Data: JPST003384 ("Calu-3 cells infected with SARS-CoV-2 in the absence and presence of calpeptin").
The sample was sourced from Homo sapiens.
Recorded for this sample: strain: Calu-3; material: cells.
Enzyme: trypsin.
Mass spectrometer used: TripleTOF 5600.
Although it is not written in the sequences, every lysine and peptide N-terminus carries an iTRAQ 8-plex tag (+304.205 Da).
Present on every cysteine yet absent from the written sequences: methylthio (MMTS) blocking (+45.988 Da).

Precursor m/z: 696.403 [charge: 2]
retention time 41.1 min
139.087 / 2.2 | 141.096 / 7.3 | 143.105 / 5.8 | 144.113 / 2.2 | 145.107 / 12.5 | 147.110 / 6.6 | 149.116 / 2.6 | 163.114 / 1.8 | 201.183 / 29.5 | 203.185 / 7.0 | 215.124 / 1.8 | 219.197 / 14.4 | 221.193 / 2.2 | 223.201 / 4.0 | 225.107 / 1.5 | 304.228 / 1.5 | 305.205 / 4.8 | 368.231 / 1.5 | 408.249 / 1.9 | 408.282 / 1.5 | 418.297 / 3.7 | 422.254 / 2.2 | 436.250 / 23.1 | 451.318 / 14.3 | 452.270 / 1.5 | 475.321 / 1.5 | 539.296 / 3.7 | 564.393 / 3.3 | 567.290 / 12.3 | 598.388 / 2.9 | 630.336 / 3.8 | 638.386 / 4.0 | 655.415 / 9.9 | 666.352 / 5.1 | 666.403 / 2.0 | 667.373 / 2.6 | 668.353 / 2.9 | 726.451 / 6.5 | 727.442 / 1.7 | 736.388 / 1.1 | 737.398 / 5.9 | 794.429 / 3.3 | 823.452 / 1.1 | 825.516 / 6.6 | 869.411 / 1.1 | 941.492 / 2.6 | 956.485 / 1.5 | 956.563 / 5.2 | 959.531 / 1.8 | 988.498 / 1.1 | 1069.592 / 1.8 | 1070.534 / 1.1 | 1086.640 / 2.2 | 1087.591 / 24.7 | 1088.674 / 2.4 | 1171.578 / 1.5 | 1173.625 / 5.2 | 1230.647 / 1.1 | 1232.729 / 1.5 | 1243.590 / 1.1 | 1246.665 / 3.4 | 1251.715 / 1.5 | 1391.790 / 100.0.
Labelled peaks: {"b1": 436.250, "y1": 451.318, "b2": 567.290, "y3": 655.415, "y5": 825.516, "y4": 726.451, "b4": 737.398, "y6": 956.563, "b3": 666.352, "y3-NH3": 638.386, "a2": 539.296, "b5": 794.429, "y2": 598.388, "b6": 941.492}
Candidate sequences:
1. MMVAGFK - 99%
Modifications: only the fixed ones; Elemental formula: C49[13C]14H106N14[15N]2O14S2; Calculated mass: 1390.7926 Da; Matched intensity: 26%; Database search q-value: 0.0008; Species: Homo sapiens; Measured neutral mass: 1390.791 Da